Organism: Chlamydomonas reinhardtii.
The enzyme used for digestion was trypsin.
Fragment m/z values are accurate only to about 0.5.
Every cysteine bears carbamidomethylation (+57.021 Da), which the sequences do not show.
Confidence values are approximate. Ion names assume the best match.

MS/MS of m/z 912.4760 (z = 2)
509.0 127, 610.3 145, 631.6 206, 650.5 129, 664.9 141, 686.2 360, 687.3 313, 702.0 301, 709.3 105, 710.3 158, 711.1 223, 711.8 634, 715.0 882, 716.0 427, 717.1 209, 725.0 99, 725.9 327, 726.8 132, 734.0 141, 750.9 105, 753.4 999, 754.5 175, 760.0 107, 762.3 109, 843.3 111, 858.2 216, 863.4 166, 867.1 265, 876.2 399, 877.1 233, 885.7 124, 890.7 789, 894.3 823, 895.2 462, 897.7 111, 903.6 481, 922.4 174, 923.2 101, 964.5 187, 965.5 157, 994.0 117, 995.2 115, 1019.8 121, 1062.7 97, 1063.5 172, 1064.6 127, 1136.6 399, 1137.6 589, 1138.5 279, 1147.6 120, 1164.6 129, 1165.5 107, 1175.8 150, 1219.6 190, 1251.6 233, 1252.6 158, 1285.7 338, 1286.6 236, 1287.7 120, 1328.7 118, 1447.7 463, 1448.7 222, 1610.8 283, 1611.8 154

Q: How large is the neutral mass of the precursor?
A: Neutral mass: 1822.937 Da; formula: (m/z − 1.00728) × 2.

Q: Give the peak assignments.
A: {"762.3": "y6", "863.4": "y7", "964.5": "y8", "1063.5": "y9", "1164.6": "y10", "1251.6": "y11", "1447.7": "y13", "1610.8": "y14", "1062.7": "b10", "843.3": "b8-NH3", "1147.6": "y10-NH3 or a11", "903.6": "parent-H2O²⁺", "1064.6": "y9 13C", "1165.5": "y10 13C", "1252.6": "y11 13C", "1448.7": "y13 13C", "1611.8": "y14 13C"}

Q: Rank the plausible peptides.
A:
1. GRYPVSTVTTICNISR - 99%

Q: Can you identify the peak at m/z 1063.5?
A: That's y9 at m/z 1063.5, in other words the last 9 residues (VTTICNISR), charge 1+.

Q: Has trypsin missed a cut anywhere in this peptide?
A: Cleavage did not occur after R2; the total is 1.

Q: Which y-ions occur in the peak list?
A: y6, y7, y8, y9, y10, y11, y13 and y14.